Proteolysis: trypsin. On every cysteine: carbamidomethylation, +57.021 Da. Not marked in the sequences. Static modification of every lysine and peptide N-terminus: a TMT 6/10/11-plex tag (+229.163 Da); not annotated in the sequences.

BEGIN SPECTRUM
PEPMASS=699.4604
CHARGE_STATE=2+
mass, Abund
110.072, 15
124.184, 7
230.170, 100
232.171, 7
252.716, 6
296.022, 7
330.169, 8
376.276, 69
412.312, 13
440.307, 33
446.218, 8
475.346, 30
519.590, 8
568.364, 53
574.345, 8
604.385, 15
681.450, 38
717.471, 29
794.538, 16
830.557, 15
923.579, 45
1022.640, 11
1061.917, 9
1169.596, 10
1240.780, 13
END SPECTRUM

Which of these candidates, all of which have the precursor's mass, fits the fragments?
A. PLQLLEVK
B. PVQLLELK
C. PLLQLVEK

PLQLLEVK, option A.

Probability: 99%
Marked peaks: 230.170 cleaved tag | 376.276 y1 | 412.312 a2 | 440.307 b2 | 475.346 y2 | 568.364 b3 | 604.385 y3 | 681.450 b4 | 717.471 y4 | 794.538 b5 | 830.557 y5 | 923.579 b6 | 1022.640 b7